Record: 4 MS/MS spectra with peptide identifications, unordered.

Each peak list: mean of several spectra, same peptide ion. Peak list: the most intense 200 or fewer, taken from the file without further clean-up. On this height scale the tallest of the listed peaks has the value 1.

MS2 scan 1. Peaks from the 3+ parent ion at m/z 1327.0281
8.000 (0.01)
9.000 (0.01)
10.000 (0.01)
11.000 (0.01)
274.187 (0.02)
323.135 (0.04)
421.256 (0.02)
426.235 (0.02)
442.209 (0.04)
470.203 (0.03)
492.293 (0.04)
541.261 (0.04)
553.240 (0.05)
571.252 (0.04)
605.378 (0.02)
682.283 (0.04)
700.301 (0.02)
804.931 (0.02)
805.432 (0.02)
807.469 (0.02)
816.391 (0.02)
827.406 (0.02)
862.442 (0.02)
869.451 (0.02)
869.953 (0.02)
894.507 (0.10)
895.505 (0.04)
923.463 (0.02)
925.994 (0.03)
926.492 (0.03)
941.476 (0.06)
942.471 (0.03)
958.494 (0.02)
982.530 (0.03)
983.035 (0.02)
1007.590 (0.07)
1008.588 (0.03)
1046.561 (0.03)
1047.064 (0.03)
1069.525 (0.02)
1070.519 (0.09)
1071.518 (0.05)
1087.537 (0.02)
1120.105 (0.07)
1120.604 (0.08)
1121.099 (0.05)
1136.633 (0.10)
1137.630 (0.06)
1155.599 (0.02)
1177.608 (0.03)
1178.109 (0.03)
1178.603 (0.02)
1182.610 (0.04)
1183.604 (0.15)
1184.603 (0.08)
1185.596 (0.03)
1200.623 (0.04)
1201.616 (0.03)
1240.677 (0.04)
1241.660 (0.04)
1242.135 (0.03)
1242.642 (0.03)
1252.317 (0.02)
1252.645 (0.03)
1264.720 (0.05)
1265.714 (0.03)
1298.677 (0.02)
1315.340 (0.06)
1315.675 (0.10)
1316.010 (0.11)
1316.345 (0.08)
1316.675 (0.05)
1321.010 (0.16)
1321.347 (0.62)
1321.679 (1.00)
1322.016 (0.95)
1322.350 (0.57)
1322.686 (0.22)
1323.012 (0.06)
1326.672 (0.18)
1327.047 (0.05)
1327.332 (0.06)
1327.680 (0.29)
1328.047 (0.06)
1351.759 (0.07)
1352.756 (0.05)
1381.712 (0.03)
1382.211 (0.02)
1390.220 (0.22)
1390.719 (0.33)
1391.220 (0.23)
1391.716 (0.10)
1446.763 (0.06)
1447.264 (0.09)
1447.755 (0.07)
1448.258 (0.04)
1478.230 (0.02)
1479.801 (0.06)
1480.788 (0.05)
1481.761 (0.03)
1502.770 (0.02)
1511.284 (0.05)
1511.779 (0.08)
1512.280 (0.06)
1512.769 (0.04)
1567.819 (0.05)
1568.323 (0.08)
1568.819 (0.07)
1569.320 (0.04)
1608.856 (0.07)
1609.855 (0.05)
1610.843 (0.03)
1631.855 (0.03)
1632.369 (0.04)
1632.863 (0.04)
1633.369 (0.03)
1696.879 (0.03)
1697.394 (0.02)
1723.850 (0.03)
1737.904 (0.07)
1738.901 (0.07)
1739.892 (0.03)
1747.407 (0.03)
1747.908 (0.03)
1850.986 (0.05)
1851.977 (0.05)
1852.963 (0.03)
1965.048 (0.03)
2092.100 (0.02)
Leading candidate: QPNFTEKLELPSLQDFGALLEEQSKEISTTIAFVR, probability 0.99
Monoisotopic mass: 3978.0626 Da; Backbone bonds with an ion: 24 of 34; Source protein: Pyruvate dehydrogenase E1 component (aceE, P0AFG8)
Explained peaks: 274.187 is y(2); 323.135 is b(3)-NH3; 421.256 is y(3); 426.235 is int(PSLQ); 470.203 is b(4)-NH3; 492.293 is y(4); 541.261 is int(PSLQD); 571.252 is b(5)-NH3; 605.378 is y(5); 700.301 is b(6)-NH3; 804.931 is y(14)^2; 805.432 is y(14)^2 13C; 807.469 is y(7); 827.406 is b(7)-H2O; 862.442 is b(15)-NH3^2; 869.451 is y(15)^2; 869.953 is y(15)^2 13C; 894.507 is y(8); 895.505 is y(8) 13C; 925.994 is y(16)^2; 926.492 is y(16)^2 13C; 941.476 is b(8)-NH3; 942.471 is b(8)-NH3 13C; 958.494 is b(8); 982.530 is y(17)^2; 983.035 is y(17)^2 13C; 1007.590 is y(9); 1008.588 is y(9) 13C; 1046.561 is y(19)^2; 1047.064 is y(19)^2 13C; 1069.525 is b(9)-H2O; 1070.519 is b(9)-NH3; 1071.518 is b(9)-NH3 13C; 1087.537 is b(9); 1120.105 is y(20)^2; 1120.604 is y(20)^2 13C; 1121.099 is y(20)^2 13C2; 1136.633 is y(10); 1137.630 is y(10) 13C; 1177.608 is y(21)^2; 1178.109 is y(21)^2 13C; 1178.603 is y(21)^2 13C2; 1182.610 is b(10)-H2O; 1183.604 is b(10)-NH3; 1184.603 is b(10)-NH3 13C; 1185.596 is b(10)-NH3 13C2; 1200.623 is b(10); 1201.616 is b(10) 13C; 1241.660 is y(22)^2; 1242.135 is b(22)-NH3^2; 1242.642 is b(22)-NH3^2 13C; 1264.720 is y(11); 1265.714 is y(11) 13C; 1321.010 is p-H2O^3; 1321.347 is p-NH3^3; 1321.679 is p-NH3^3 13C; 1322.016 is p-NH3^3 13C2; 1322.350 is p-NH3^3 13C3; 1351.759 is y(12); 1352.756 is y(12) 13C; 1381.712 is y(25)-NH3^2; 1382.211 is y(25)-NH3^2 13C; 1390.220 is y(25)^2; 1390.719 is y(25)^2 13C; 1391.220 is y(25)^2 13C2; 1391.716 is y(25)^2 13C3; 1446.763 is y(26)^2; 1447.264 is y(26)^2 13C; 1447.755 is y(26)^2 13C2; 1448.258 is y(26)^2 13C3; 1478.230 is b(26)-NH3^2; 1479.801 is y(13); 1480.788 is y(13) 13C; 1502.770 is y(27)-NH3^2; 1511.284 is y(27)^2; 1511.779 is y(27)^2 13C; 1512.280 is y(27)^2 13C2; 1512.769 is y(27)^2 13C3; 1567.819 is y(28)^2; 1568.323 is y(28)^2 13C; 1568.819 is y(28)^2 13C2; 1569.320 is y(28)^2 13C3; 1608.856 is y(14); 1609.855 is y(14) 13C; 1610.843 is y(14) 13C2; 1631.855 is y(29)^2; 1632.369 is y(29)^2 13C; 1632.863 is y(29)^2 13C2; 1633.369 is y(29)^2 13C3; 1723.850 is b(15)-NH3; 1737.904 is y(15); 1738.901 is y(15) 13C; 1739.892 is y(15) 13C2; 1850.986 is y(16); 1851.977 is y(16) 13C; 1852.963 is y(16) 13C2; 2092.100 is y(19)

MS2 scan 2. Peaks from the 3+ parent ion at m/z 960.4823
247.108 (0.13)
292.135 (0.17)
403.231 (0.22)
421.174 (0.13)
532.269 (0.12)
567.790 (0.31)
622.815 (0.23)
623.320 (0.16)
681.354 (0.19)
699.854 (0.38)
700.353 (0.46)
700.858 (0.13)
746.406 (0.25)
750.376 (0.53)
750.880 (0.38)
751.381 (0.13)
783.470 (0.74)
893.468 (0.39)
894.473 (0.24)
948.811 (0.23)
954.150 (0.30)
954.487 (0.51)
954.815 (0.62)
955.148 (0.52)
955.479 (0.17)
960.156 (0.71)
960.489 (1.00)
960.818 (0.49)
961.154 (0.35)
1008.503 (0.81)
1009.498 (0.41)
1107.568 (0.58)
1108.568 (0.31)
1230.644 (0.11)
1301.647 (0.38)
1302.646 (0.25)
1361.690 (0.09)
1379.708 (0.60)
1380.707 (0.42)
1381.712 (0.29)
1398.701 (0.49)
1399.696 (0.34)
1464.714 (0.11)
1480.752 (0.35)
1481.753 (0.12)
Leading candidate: QYEPHRIN(+0.98)IIDTPGHVDFTIEVER, probability 0.98
Monoisotopic mass: 2878.4250 Da; Backbone bonds with an ion: 12 of 23; Source protein: Elongation factor G (fusA, P0A6M8)
Explained peaks: 292.135 is b(2); 403.231 is y(3); 421.174 is b(3); 532.269 is y(4); 567.790 is b(9)-H2O^2; 622.815 is y(10)^2; 623.320 is y(10)^2 13C; 699.854 is y(12)^2; 700.353 is y(12)^2 13C; 700.858 is y(12)^2 13C2; 746.406 is y(6); 750.376 is y(13)^2; 750.880 is y(13)^2 13C; 751.381 is y(13)^2 13C2; 893.468 is y(7); 894.473 is y(7) 13C; 960.489 is p^3; 960.818 is p^3 13C; 961.154 is p^3 13C2; 1008.503 is y(8); 1009.498 is y(8) 13C; 1107.568 is y(9); 1108.568 is y(9) 13C; 1301.647 is y(11); 1302.646 is y(11) 13C; 1398.701 is y(12); 1399.696 is y(12) 13C; 1464.714 is b(12)-NH3

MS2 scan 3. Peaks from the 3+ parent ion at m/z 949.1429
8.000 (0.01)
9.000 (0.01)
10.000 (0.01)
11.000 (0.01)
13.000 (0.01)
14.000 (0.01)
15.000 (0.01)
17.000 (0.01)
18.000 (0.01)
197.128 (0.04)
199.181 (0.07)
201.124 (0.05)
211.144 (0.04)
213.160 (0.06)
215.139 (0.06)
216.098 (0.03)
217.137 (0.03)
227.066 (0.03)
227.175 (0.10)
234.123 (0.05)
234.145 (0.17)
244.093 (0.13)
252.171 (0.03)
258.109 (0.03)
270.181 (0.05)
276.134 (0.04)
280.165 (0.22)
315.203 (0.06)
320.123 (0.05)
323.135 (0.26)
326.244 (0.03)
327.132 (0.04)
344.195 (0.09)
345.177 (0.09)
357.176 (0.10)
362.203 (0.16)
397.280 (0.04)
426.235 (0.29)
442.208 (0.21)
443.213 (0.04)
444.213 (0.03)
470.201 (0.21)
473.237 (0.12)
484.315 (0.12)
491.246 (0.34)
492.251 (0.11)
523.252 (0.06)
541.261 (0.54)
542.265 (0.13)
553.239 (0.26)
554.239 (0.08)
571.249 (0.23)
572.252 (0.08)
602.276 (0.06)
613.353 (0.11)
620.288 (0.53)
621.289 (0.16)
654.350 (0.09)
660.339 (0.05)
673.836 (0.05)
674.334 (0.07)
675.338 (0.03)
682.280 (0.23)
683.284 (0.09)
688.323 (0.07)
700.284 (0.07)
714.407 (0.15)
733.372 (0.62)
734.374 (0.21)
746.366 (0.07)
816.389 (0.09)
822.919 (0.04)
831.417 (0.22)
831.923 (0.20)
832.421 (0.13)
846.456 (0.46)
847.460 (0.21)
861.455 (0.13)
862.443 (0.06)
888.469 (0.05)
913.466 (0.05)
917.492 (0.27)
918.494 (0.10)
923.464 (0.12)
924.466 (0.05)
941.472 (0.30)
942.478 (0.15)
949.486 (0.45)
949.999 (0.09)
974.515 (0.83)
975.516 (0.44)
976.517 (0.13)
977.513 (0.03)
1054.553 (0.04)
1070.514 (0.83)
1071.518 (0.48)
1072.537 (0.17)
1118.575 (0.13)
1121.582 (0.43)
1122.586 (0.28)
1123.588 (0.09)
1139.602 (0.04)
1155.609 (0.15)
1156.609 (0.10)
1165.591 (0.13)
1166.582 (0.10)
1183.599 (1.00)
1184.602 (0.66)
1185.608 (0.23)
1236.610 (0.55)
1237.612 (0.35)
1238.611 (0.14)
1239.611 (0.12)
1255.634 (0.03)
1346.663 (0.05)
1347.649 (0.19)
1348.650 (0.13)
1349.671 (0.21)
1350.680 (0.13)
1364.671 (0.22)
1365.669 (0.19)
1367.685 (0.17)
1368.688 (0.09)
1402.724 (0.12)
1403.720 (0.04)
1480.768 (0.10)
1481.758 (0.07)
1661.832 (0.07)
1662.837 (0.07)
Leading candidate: Q(-17.03)PNFTEKLELPSLQ(+0.98)DFGALLEEQSK, probability 0.99
Monoisotopic mass: 2844.4069 Da; Backbone bonds with an ion: 18 of 24; Source protein: Pyruvate dehydrogenase E1 component (aceE, P0AFG8)
Explained peaks: 199.181 is int(LL-CO); 201.124 is int(SL); 211.144 is int(LP); 216.098 is int(QS); 227.175 is int(LL); 234.145 is y(2); 258.109 is int(EQ); 276.134 is int(FGA); 320.123 is int(DFG); 323.135 is b(3); 344.195 is y(3)-H2O; 345.177 is y(3)-NH3; 362.203 is y(3); 442.208 is a(4); 443.213 is a(4) 13C; 470.201 is b(4); 473.237 is y(4)-H2O; 484.315 is int(KLEL); 491.246 is y(4); 492.251 is y(4) 13C; 553.239 is b(5)-H2O; 554.239 is b(5)-H2O 13C; 571.249 is b(5); 572.252 is b(5) 13C; 602.276 is y(5)-H2O; 620.288 is y(5); 621.289 is y(5) 13C; 682.280 is b(6)-H2O; 683.284 is b(6)-H2O 13C; 733.372 is y(6); 734.374 is y(6) 13C; 846.456 is y(7); 847.460 is y(7) 13C; 913.466 is a(8); 917.492 is y(8); 918.494 is y(8) 13C; 923.464 is b(8)-H2O; 924.466 is b(8)-H2O 13C; 941.472 is b(8); 942.478 is b(8) 13C; 974.515 is y(9); 975.516 is y(9) 13C; 976.517 is y(9) 13C2; 977.513 is y(9) 13C3; 1070.514 is b(9); 1071.518 is b(9) 13C; 1072.537 is b(9) 13C2; 1121.582 is y(10); 1122.586 is y(10) 13C; 1123.588 is y(10) 13C2; 1155.609 is a(10); 1156.609 is a(10) 13C; 1165.591 is b(10)-H2O; 1166.582 is b(10)-H2O 13C; 1183.599 is b(10); 1184.602 is b(10) 13C; 1185.608 is b(10) 13C2; 1236.610 is y(11); 1237.612 is y(11) 13C; 1238.611 is y(11) 13C2; 1239.611 is y(11) 13C3; 1347.649 is y(12)-H2O; 1348.650 is y(12)-H2O 13C; 1349.671 is b(12)-H2O; 1350.680 is b(12)-H2O 13C; 1367.685 is b(12); 1368.688 is b(12) 13C; 1480.768 is b(13); 1481.758 is b(13) 13C

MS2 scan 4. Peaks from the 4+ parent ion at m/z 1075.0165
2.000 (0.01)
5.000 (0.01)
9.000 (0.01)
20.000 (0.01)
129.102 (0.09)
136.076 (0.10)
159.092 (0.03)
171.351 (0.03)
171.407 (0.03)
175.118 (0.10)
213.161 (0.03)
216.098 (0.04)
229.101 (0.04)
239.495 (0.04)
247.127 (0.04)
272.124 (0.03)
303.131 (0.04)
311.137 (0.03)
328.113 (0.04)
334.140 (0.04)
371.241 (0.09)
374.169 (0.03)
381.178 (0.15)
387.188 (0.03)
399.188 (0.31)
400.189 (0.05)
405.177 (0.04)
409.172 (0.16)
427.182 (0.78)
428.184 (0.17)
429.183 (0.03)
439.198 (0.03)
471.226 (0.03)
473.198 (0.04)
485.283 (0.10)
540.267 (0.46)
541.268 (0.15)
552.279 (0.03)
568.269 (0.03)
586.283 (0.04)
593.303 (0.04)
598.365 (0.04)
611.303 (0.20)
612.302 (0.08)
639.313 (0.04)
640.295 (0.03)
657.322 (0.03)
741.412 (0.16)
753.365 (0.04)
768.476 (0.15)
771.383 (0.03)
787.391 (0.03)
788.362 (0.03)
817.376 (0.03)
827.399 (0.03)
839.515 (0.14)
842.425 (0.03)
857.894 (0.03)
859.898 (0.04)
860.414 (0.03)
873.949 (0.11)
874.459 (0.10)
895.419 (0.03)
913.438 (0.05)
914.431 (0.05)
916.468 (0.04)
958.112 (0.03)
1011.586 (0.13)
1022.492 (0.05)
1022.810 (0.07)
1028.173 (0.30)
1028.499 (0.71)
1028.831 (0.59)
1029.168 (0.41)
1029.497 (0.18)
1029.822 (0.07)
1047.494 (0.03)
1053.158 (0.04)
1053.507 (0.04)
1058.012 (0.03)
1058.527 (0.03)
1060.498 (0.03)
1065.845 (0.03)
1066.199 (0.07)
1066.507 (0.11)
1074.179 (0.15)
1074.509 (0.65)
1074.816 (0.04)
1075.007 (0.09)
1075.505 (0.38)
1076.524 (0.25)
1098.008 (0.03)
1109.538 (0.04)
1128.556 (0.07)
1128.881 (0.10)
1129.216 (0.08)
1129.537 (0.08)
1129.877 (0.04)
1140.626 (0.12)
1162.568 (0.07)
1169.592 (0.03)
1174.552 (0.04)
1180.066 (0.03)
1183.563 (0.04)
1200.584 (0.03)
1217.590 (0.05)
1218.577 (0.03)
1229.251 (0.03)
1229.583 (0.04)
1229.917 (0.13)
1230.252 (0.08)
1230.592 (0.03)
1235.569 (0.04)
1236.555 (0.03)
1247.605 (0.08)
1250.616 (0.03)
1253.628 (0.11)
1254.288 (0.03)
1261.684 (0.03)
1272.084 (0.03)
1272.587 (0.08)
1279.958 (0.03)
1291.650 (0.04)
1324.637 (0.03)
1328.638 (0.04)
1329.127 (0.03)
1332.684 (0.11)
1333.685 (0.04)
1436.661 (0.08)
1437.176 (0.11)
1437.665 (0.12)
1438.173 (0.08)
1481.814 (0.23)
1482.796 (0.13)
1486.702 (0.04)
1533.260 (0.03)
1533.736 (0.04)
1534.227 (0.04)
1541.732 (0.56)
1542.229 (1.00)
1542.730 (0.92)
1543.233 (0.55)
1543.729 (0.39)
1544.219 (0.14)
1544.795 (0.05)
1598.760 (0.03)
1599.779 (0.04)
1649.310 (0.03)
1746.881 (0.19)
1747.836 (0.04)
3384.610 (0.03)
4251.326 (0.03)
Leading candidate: Q(-17.03)DTVLASN(+0.98)TSTIPISELANALERPENFC(+57.02)GMHFFNPVHR, probability 0.85
Monoisotopic mass: 4296.0368 Da; Backbone bonds with an ion: 16 of 37; Source protein: Fatty acid oxidation complex subunit alpha (fadB, P21177)
Explained peaks: 175.118 is y(1); 328.113 is b(3); 387.188 is int(LASN(+0.98)); 399.188 is a(4); 400.189 is a(4) 13C; 409.172 is b(4)-H2O; 427.182 is b(4); 428.184 is b(4) 13C; 429.183 is b(4) 13C2; 473.198 is int(GMHF); 540.267 is b(5); 541.268 is b(5) 13C; 593.303 is b(6)-H2O; 611.303 is b(6); 612.302 is b(6) 13C; 916.468 is y(7); 958.112 is y(24)^3; 1028.173 is y(26)^3; 1028.499 is y(26)^3 13C; 1028.831 is y(26)^3 13C2; 1029.168 is y(26)^3 13C3; 1053.507 is y(8); 1065.845 is y(27)^3; 1075.007 is p^4; 1128.556 is y(29)^3; 1128.881 is y(29)^3 13C; 1129.216 is y(29)^3 13C2; 1129.537 is y(29)^3 13C3; 1200.584 is y(31)^3; 1236.555 is y(20)^2; 1253.628 is b(24)^2; 1272.084 is y(21)^2; 1272.587 is y(21)^2 13C; 1328.638 is y(22)^2; 1329.127 is y(22)^2 13C; 1436.661 is y(24)^2; 1437.176 is y(24)^2 13C; 1437.665 is y(24)^2 13C2; 1438.173 is y(24)^2 13C3; 1533.260 is y(26)-NH3^2; 1533.736 is y(26)-NH3^2 13C; 1534.227 is y(26)-NH3^2 13C2; 1541.732 is y(26)^2; 1542.229 is y(26)^2 13C; 1542.730 is y(26)^2 13C2; 1543.233 is y(26)^2 13C3

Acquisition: Derived from Escherichia coli. Acquired with HCD fragmentation.